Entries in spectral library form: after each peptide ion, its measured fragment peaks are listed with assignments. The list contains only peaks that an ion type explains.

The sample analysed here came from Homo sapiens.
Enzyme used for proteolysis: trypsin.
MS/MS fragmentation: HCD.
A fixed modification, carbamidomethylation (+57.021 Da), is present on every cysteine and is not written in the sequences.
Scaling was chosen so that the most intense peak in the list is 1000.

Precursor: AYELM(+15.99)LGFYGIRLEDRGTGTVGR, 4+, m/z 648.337
mz 120.08 intensity 52 <imm F>
mz 136.08 intensity 631 <imm Y>
mz 175.12 intensity 74 <y1>
mz 207.11 intensity 1000 <a2>
mz 233.13 intensity 34 <int(LM(+15.99)-CO)>
mz 235.11 intensity 488 <b2>
mz 261.13 intensity 53 <int(LM(+15.99))>
mz 265.12 intensity 44 <int(YE-CO)>
mz 293.11 intensity 86 <int(YE)>
mz 364.15 intensity 233 <b3>
mz 372.16 intensity 161 <int(ELM(+15.99)-H2O)>
mz 390.17 intensity 39 <int(ELM(+15.99))>
mz 402.23 intensity 209 <y8++>
mz 459.74 intensity 338 <y9++>
mz 477.24 intensity 40 <b4>
mz 496.28 intensity 38 <y14+++>
mz 550.63 intensity 45 <y15+++>
mz 557.55 intensity 43 <y20++++>
mz 557.80 intensity 52 <y20++++ isotope>
mz 599.65 intensity 86 <y16+++>
mz 618.66 intensity 903 <y17+++>
mz 632.33 intensity 70 <precursor-CH4SO++++>
mz 632.59 intensity 51 <precursor-CH4SO++++ isotope>
mz 656.36 intensity 853 <y18+++>
mz 705.37 intensity 639 <y19+++>
mz 735.39 intensity 80 <y14-NH3++>
mz 743.06 intensity 633 <y20+++>
mz 786.08 intensity 776 <y21+++>
mz 816.93 intensity 77 <y15-NH3++>
mz 890.46 intensity 35 <y16-NH3++>
mz 918.97 intensity 95 <y17-NH3++>
mz 919.48 intensity 117 <y17-NH3++ isotope>
mz 975.52 intensity 34 <y18-NH3++>
Est. probability: 99%

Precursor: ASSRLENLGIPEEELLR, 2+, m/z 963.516
mz 175.12 intensity 719 <y1>
mz 227.10 intensity 141 <int(PE)>
mz 271.18 intensity 118 <y2-NH3>
mz 356.14 intensity 153 <int(PEE)>
mz 401.29 intensity 298 <y3>
mz 402.21 intensity 172 <b4>
mz 485.19 intensity 249 <int(PEEE)>
mz 530.33 intensity 325 <y4>
mz 598.27 intensity 116 <int(PEEEL)>
mz 616.34 intensity 82 <a6>
mz 644.33 intensity 343 <b6>
mz 659.37 intensity 379 <y5>
mz 711.36 intensity 85 <int(PEEELL)>
mz 758.37 intensity 118 <b7>
mz 868.44 intensity 165 <y7-NH3>
mz 884.48 intensity 80 <y15++>
mz 885.46 intensity 1000 <y7>
mz 928.48 intensity 196 <b9>
mz 954.51 intensity 383 <precursor-H2O++>
mz 955.01 intensity 946 <precursor-NH3++>
mz 998.55 intensity 92 <y8>
mz 1013.57 intensity 327 <a10>
mz 1024.54 intensity 89 <b10-NH3>
mz 1041.57 intensity 738 <b10>
mz 1055.57 intensity 402 <y9>
mz 1168.65 intensity 136 <y10>
mz 1267.66 intensity 185 <b12>
mz 1282.70 intensity 329 <y11>
mz 1396.70 intensity 182 <b13>
mz 1411.73 intensity 148 <y12>
mz 1524.81 intensity 130 <y13>
mz 1638.83 intensity 85 <b15>
mz 1723.92 intensity 81 <a16>
mz 1751.90 intensity 134 <b16>
mz 1752.92 intensity 178 <b16 isotope>
Est. probability: 99%

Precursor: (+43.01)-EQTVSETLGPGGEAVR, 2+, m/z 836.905
mz 212.10 intensity 72 <int(GPG)>
mz 274.19 intensity 27 <y2>
mz 301.11 intensity 106 <b2>
mz 341.14 intensity 37 <int(PGGE)>
mz 345.22 intensity 53 <y3>
mz 384.15 intensity 575 <b3-H2O>
mz 402.16 intensity 221 <b3>
mz 483.22 intensity 649 <b4-H2O>
mz 501.23 intensity 259 <b4>
mz 531.28 intensity 39 <y5>
mz 570.24 intensity 40 <b5-H2O>
mz 685.36 intensity 450 <y7>
mz 699.29 intensity 31 <b6-H2O>
mz 724.37 intensity 29 <y8-H2O>
mz 741.88 intensity 28 <y15-H2O++>
mz 742.38 intensity 1000 <y8>
mz 800.34 intensity 95 <b7-H2O>
mz 855.47 intensity 210 <y9>
mz 913.43 intensity 31 <b8-H2O>
mz 956.51 intensity 247 <y10>
mz 1067.54 intensity 30 <y11-H2O>
mz 1085.55 intensity 130 <y11>
mz 1154.58 intensity 66 <y12-H2O>
mz 1172.59 intensity 835 <y12>
mz 1271.65 intensity 101 <y13>
mz 1372.70 intensity 69 <y14>
Est. probability: 99%

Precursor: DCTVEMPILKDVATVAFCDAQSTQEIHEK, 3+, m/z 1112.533
mz 120.08 intensity 495 <imm F>
mz 129.10 intensity 320 <y1-H2O>
mz 201.12 intensity 301 <int(TV)>
mz 276.07 intensity 575 <b2>
mz 276.15 intensity 300 <y2>
mz 359.10 intensity 409 <b3-H2O>
mz 377.11 intensity 501 <b3>
mz 413.22 intensity 914 <y3>
mz 458.17 intensity 692 <b4-H2O>
mz 476.18 intensity 343 <b4>
mz 526.30 intensity 337 <y4>
mz 605.23 intensity 750 <b5>
mz 655.34 intensity 314 <y5>
mz 736.26 intensity 341 <b6>
mz 778.38 intensity 458 <b14-H2O++>
mz 778.89 intensity 541 <b14-NH3++>
mz 783.40 intensity 321 <y6>
mz 787.39 intensity 245 <b14++>
mz 796.85 intensity 302 <y13++>
mz 827.92 intensity 276 <b15-H2O++>
mz 828.42 intensity 313 <b15-NH3++>
mz 884.46 intensity 959 <y7>
mz 971.48 intensity 1000 <y8>
mz 1099.54 intensity 573 <y9>
mz 1170.58 intensity 489 <y10>
mz 1285.60 intensity 635 <y11>
mz 1300.66 intensity 694 <y23++>
mz 1366.16 intensity 235 <y24++>
mz 1401.68 intensity 277 <b12>
mz 1430.71 intensity 519 <y25++>
mz 1445.65 intensity 928 <y12>
mz 1472.70 intensity 279 <b13>
mz 1592.71 intensity 573 <y13>
mz 1663.75 intensity 632 <y14>
Est. probability: 99%